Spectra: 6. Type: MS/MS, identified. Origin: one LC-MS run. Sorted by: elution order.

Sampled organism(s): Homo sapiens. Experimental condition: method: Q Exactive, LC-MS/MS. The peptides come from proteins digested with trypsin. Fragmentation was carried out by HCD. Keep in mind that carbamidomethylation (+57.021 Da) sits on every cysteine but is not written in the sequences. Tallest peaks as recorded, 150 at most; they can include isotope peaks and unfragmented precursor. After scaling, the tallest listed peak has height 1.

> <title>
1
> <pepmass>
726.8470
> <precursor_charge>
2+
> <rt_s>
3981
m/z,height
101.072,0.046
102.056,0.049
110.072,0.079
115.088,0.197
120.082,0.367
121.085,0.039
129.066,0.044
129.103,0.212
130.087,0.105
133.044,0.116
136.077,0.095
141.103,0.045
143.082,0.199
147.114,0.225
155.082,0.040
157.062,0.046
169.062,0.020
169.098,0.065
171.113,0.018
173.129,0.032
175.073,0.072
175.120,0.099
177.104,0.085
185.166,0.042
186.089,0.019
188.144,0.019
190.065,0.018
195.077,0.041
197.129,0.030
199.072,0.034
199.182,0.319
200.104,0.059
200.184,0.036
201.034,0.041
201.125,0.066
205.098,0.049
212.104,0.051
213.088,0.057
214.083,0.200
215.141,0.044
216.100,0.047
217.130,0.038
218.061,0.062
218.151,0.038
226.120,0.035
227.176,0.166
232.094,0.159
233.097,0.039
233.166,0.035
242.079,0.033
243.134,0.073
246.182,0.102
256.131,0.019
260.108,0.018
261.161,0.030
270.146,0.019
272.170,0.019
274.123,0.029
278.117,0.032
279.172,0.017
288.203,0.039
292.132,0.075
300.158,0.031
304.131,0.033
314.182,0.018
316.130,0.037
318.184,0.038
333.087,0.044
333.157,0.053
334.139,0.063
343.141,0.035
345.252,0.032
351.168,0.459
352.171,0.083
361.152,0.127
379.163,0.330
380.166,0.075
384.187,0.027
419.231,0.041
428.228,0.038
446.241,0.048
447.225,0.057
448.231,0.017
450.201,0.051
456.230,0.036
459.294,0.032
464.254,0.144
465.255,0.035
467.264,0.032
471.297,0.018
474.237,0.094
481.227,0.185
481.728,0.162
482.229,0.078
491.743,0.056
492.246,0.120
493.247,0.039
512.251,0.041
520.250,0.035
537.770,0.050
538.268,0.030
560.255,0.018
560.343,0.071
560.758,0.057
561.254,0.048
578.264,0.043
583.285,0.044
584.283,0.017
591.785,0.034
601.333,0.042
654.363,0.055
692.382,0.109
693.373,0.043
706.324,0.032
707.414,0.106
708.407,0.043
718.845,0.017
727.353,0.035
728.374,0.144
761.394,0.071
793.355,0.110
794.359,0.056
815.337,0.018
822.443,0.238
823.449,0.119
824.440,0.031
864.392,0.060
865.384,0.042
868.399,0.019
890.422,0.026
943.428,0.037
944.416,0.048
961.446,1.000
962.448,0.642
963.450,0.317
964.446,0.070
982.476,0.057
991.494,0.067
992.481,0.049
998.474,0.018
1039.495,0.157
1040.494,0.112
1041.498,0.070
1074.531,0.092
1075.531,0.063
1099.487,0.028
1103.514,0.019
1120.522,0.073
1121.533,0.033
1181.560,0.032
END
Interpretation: SSGFLPASQQ[+0.9840]ACAK
Probability correct: 95%
Matched peaks: 101.07: imm Q, 120.08: imm F, 121.09: imm F+i, 129.10: y1-18, 130.09: y1-17, 133.04: imm C(cam), 147.11: y1, 157.06: b2-18, 175.07: b2, 201.13: y2-17, 214.08: b3-18, 218.15: y2, 232.09: b3, 233.10: b3+i, 256.13: int. PAS, 274.12: int. SGF-18, 292.13: int. SGF, 318.18: int. GFL, 351.17: a4, 352.17: a4+i, 361.15: b4-18, 379.16: b4, 380.17: b4+i, 384.19: int. PASQ, 464.25: a5, 465.26: a5+i, 474.24: b5-18, 481.23: y9^2, 481.73: y9^2+i, 482.23: y9^2+2i, 492.25: b5, 493.25: b5+i, 537.77: y10^2, 538.27: y10^2+i, 578.26: y5, 706.32: y6, 793.36: y7, 794.36: y7+i, 864.39: y8, 943.43: y9-18, 944.42: y9-17, 961.45: y9, 962.45: y9+i, 963.45: y9+2i, 964.45: y9+3i, 1074.53: y10, 1075.53: y10+i

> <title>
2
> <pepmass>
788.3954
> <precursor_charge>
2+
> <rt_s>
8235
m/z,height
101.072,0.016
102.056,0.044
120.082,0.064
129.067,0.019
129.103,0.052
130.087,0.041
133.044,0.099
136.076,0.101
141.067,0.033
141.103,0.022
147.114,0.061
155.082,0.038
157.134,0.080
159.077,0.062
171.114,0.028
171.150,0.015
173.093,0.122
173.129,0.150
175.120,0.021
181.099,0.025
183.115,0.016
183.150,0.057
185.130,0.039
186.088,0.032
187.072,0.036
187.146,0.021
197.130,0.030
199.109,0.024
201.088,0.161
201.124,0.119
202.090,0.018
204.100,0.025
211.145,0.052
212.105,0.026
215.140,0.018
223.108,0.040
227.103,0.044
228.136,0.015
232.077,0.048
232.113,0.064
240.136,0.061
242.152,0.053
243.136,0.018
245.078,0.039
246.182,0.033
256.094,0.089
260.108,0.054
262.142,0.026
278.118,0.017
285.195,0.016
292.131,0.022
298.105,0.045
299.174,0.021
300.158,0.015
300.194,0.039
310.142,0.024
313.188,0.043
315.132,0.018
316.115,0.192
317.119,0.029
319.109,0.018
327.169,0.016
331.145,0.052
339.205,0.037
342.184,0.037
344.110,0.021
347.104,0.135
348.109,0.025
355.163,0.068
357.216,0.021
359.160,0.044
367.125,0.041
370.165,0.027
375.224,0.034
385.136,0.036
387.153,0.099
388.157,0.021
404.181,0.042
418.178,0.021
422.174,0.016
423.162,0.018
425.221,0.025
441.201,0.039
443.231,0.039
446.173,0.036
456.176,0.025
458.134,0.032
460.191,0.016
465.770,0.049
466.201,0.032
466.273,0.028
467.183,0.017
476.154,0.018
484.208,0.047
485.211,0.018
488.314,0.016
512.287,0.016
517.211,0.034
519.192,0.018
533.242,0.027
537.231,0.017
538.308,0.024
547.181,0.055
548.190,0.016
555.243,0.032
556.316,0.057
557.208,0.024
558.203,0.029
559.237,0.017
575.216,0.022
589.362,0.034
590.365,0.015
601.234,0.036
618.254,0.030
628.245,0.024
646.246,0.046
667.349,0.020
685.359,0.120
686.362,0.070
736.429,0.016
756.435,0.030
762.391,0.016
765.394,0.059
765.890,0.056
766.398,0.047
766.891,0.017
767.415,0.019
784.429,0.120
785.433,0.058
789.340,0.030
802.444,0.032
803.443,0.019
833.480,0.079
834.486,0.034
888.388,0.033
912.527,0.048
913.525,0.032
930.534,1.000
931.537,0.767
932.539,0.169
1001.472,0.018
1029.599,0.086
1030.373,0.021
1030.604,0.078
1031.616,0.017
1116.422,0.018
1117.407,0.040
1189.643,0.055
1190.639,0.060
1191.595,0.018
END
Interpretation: AEN[+0.9840]ACVPPFTIEVK
Probability correct: 99%
Matched peaks: 102.06: imm E, 120.08: imm F, 129.10: y1-18, 130.09: y1-17, 133.04: imm C(cam), 147.11: y1, 173.09: a2, 201.09: b2, 202.09: b2+i, 246.18: y2, 298.11: b3-18, 316.12: b3, 317.12: b3+i, 331.15: int. ACV, 342.18: int. PPF, 347.10: int. N[+0.9840]AC, 348.11: int. N[+0.9840]AC+i, 357.22: y3-18, 359.16: a4, 375.22: y3, 387.15: b4, 388.16: b4+i, 443.23: int. PPFT, 446.17: int. N[+0.9840]ACV, 465.77: y8^2, 466.27: y8^2+i, 488.31: y4, 519.19: a5, 547.18: b5, 556.32: int. PPFTI, 589.36: y5, 590.37: y5+i, 618.25: a6, 628.25: b6-18, 646.25: b6, 685.36: int. PPFTIE, 686.36: int. PPFTIE+i, 736.43: y6, 833.48: y7, 834.49: y7+i, 912.53: y8-18, 913.53: y8-18+i, 930.53: y8, 931.54: y8+i, 932.54: y8+2i, 1029.60: y9, 1030.60: y9+i, 1031.62: y9+2i, 1189.64: y10, 1190.64: y10+i

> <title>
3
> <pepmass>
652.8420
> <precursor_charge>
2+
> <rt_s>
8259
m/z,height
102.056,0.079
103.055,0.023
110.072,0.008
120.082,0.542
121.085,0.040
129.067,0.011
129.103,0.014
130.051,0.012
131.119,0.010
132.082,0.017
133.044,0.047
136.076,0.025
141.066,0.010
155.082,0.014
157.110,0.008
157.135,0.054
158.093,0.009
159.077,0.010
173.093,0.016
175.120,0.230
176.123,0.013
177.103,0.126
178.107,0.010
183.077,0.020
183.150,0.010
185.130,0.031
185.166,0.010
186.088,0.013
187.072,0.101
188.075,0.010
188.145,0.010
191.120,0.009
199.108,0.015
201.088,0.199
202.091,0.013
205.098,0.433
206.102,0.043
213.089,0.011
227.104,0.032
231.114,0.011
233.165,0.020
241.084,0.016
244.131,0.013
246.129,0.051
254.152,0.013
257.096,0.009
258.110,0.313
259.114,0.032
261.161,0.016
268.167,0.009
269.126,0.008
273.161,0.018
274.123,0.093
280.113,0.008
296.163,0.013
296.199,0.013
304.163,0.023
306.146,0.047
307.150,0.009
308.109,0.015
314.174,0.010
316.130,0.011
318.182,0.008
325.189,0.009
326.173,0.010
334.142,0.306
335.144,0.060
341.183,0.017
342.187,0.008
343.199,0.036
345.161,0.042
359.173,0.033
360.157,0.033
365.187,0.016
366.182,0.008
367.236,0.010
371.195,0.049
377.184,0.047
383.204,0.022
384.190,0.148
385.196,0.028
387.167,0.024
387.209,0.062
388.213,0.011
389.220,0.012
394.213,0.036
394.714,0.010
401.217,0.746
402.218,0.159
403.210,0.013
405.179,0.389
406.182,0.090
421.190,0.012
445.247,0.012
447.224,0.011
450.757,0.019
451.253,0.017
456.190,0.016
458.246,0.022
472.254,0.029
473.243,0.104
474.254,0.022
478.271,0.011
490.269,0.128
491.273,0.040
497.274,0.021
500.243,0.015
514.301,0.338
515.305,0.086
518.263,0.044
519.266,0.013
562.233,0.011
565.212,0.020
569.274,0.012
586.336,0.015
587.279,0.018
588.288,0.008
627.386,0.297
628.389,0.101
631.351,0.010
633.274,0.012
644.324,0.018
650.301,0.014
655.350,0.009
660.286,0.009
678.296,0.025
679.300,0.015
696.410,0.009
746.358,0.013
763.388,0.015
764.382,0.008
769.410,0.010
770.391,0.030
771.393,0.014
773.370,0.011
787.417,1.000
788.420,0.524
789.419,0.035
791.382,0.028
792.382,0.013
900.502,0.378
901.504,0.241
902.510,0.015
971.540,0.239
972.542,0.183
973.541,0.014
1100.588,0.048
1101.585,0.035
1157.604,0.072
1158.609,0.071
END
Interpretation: FGQ[+0.9840]AICLLPER
Probability correct: 99%
Matched peaks: 102.06: imm E, 120.08: imm F, 121.09: imm F+i, 133.04: imm C(cam), 157.11: y1-18, 157.14: int. AI-28, 158.09: y1-17, 159.08: int. GQ[+0.9840]-28, 173.09: int. Q[+0.9840]A-28, 175.12: y1, 176.12: y1+i, 177.10: a2, 178.11: a2+i, 185.13: int. AI, 187.07: int. GQ[+0.9840], 188.08: int. GQ[+0.9840]+i, 199.11: int. PE-28, 201.09: int. Q[+0.9840]A, 202.09: int. Q[+0.9840]A+i, 205.10: b2, 206.10: b2+i, 227.10: int. PE, 246.13: int. IC-28, 258.11: int. GQ[+0.9840]A, 259.11: int. GQ[+0.9840]A+i, 274.12: int. IC, 304.16: y2, 306.15: a3, 307.15: a3+i, 314.17: int. Q[+0.9840]AI, 316.13: b3-18, 334.14: b3, 335.14: b3+i, 345.16: int. AIC, 371.20: int. GQ[+0.9840]AI, 377.18: a4, 383.20: y3-18, 384.19: y3-17, 385.20: y3-17+i, 387.17: b4-18, 387.21: int. ICL, 388.21: int. ICL+i, 394.21: y6^2, 394.71: y6^2+i, 401.22: y3, 402.22: y3+i, 405.18: b4, 406.18: b4+i, 450.76: y7^2, 458.25: int. AICL, 490.27: a5, 491.27: a5+i, 497.27: y4-17, 514.30: y4, 515.31: y4+i, 518.26: b5, 519.27: b5+i, 627.39: y5, 628.39: y5+i, 644.32: precursor-17^2, 650.30: a6, 660.29: b6-18, 678.30: b6, 679.30: b6+i, 763.39: a7, 769.41: y6-18, 770.39: y6-17, 771.39: y6-17+i, 773.37: b7-18, 787.42: y6, 788.42: y6+i, 789.42: y6+2i, 791.38: b7, 792.38: b7+i, 900.50: y7, 901.50: y7+i, 902.51: y7+2i, 971.54: y8, 972.54: y8+i, 973.54: y8+2i, 1100.59: y9, 1101.59: y9+i, 1157.60: y10, 1158.61: y10+i

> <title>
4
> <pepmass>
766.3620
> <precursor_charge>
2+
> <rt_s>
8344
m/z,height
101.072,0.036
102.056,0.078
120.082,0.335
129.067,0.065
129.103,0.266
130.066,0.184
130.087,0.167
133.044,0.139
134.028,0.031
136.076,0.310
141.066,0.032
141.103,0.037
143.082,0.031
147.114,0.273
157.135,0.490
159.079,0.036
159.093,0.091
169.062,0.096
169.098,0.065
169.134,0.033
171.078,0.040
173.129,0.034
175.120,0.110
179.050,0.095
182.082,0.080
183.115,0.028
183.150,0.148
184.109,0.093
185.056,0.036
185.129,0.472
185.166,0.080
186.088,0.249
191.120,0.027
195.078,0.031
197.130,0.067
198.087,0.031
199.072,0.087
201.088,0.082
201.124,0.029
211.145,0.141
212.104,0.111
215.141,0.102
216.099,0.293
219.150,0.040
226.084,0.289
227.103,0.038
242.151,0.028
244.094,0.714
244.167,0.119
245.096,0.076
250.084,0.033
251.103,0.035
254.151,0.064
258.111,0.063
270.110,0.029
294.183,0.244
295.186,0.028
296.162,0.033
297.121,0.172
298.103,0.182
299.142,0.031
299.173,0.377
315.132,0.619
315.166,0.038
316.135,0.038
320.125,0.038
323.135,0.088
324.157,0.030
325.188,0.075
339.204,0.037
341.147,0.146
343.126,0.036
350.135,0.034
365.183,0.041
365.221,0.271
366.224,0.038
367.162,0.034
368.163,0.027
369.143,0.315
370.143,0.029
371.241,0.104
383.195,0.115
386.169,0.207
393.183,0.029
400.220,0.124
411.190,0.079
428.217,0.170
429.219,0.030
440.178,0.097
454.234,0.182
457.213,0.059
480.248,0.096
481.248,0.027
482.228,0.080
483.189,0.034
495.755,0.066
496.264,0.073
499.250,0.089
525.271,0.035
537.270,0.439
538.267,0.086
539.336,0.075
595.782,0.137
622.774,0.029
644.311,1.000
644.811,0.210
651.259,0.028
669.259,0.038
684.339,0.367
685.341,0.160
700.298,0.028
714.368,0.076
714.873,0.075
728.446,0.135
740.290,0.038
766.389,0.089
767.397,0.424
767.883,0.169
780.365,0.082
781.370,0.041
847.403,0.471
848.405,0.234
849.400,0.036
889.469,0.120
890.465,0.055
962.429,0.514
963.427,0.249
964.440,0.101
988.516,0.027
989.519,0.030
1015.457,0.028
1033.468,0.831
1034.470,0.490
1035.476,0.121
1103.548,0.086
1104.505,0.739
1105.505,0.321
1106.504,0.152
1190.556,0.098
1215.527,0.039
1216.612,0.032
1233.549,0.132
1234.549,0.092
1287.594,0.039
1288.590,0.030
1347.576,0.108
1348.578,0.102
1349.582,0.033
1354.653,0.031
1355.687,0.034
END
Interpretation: LANQ[+0.9840]AADYFGDAFK
Probability correct: 99%
Matched peaks: 120.08: imm F, 129.10: y1-18, 130.09: y1-17, 136.08: imm Y, 143.08: int. AA, 147.11: y1, 157.14: a2, 185.13: b2, 186.09: int. AN, 201.09: int. Q[+0.9840]A, 216.10: int. NQ[+0.9840]-28, 244.09: int. NQ[+0.9840], 245.10: int. NQ[+0.9840]+i, 258.11: int. AAD, 294.18: y2, 295.19: y2+i, 299.17: b3, 315.13: int. ANQ[+0.9840], 316.14: int. ANQ[+0.9840]+i, 320.13: int. FGD, 350.14: int. ADY, 365.22: y3, 366.22: y3+i, 368.16: int. YFG, 386.17: int. ANQ[+0.9840]A, 400.22: a4, 411.19: b4-17, 428.22: b4, 429.22: b4+i, 480.25: y4, 481.25: y4+i, 482.23: b5-17, 483.19: int. DYFG, 499.25: b5, 537.27: y5, 684.34: y6, 685.34: y6+i, 847.40: y7, 848.41: y7+i, 962.43: y8, 963.43: y8+i, 1015.46: y9-18, 1033.47: y9, 1034.47: y9+i, 1035.48: y9+2i, 1104.51: y10, 1105.51: y10+i, 1106.50: y10+2i, 1233.55: y11, 1234.55: y11+i

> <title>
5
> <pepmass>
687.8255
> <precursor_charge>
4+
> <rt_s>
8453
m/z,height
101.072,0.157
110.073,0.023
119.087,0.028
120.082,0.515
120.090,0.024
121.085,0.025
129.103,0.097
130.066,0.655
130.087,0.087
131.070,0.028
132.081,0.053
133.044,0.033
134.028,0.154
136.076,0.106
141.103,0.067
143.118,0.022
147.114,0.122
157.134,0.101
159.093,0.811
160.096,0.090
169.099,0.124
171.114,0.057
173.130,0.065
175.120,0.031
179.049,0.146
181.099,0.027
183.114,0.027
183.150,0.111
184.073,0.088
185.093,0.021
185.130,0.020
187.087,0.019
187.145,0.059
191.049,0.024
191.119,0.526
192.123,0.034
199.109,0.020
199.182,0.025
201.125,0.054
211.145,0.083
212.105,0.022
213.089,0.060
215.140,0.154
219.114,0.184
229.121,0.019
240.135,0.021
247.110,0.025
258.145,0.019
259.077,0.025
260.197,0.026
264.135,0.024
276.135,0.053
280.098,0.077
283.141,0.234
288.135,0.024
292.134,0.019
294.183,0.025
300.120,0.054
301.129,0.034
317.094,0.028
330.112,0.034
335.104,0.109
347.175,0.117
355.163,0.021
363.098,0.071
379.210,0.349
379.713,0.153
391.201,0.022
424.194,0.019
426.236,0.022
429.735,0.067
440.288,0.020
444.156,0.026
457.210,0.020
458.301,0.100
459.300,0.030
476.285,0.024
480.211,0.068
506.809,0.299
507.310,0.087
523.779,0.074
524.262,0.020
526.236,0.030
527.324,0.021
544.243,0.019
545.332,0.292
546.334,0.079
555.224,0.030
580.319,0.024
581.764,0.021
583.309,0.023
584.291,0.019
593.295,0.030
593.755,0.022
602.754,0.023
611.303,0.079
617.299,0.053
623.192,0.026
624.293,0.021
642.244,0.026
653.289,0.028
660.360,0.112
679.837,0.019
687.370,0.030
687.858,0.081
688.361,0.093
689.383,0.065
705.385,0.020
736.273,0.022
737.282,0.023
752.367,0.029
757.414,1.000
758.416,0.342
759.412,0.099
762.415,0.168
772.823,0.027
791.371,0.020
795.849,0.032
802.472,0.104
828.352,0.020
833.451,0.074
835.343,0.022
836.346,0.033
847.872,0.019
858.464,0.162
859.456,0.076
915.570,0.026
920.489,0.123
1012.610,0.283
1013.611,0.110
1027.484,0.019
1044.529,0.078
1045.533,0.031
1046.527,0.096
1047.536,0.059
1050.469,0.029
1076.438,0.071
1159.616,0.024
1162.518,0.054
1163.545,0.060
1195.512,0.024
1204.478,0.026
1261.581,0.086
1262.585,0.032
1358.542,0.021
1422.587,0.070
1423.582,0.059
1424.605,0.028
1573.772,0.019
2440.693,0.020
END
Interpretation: AFQYVETHGEVCPAN[+0.9840]WTPDSPTIK
Probability correct: 98%
Matched peaks: 101.07: imm Q, 110.07: imm H, 120.08: imm F, 121.09: imm F+i, 129.10: y1-18, 130.09: y1-17, 133.04: imm C(cam), 136.08: imm Y, 141.10: int. PA-28, 147.11: y1, 159.09: imm W, 160.10: imm W+i, 169.10: int. PA, 171.11: int. TP-28, 181.10: int. TP-18, 185.09: int. SP, 187.15: int. TI-28, 191.12: a2, 192.12: a2+i, 199.11: int. TP, 201.13: int. VE-28, 213.09: int. PD, 215.14: int. TI, 219.11: b2, 229.12: int. VE, 260.20: y2, 264.14: int. QY-28, 276.14: int. FQ, 288.14: int. WT, 292.13: int. QY, 300.12: int. PDS, 347.18: b3, 379.21: y7^2, 379.71: y7^2+i, 391.20: int. QYV, 429.74: y8^2, 440.29: y4-18, 444.16: int. CPAN[+0.9840], 458.30: y4, 459.30: y4+i, 527.32: y5-18, 545.33: y5, 546.33: y5+i, 581.76: b10^2, 611.30: int. PDSPTI, 660.36: y6, 757.41: y7, 758.42: y7+i, 858.46: y8, 1162.52: b10, 1261.58: b11, 1262.59: b11+i

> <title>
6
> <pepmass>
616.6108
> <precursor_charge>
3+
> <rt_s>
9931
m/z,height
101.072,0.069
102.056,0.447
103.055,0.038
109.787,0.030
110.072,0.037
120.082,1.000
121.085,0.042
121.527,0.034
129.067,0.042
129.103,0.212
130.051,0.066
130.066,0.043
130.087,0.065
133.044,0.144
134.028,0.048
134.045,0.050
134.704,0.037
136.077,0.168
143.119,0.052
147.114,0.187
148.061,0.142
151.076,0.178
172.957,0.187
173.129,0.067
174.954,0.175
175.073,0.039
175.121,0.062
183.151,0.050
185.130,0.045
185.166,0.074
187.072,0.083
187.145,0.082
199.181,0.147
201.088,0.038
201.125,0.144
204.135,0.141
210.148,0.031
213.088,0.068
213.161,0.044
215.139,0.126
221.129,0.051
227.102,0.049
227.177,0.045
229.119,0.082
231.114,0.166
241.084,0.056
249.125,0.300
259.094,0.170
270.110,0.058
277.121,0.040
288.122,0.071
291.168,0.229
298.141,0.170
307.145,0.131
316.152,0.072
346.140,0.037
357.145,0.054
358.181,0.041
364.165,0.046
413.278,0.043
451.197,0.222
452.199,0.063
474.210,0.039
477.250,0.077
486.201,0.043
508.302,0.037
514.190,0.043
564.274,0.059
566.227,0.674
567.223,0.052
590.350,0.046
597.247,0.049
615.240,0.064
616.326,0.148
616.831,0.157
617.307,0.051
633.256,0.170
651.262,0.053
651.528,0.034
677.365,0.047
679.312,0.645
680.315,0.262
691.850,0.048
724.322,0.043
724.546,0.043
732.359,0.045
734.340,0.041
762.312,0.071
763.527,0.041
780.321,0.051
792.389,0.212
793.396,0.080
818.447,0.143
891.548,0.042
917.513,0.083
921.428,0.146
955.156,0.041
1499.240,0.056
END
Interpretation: Q[+0.9840]FSGETFEEIIDCSGK
Probability correct: 99%
Matched peaks: 102.06: a1, 120.08: imm F, 121.09: imm F+i, 129.10: y1-18, 130.09: y1-17, 133.04: imm C(cam), 147.11: y1, 187.07: int. GE, 199.18: int. II-28, 201.13: int. ID-28, 204.14: y2, 227.18: int. II, 229.12: int. ID, 241.08: int. EE-18, 249.13: a2, 259.09: int. EE, 270.11: int. GET-18, 277.12: b2, 288.12: int. GET, 291.17: y3, 346.14: b3-18, 451.20: y4, 452.20: y4+i, 566.23: y5, 633.26: b6-18, 651.26: b6, 679.31: y6, 680.32: y6+i, 780.32: b7-18, 792.39: y7, 793.40: y7+i, 921.43: y8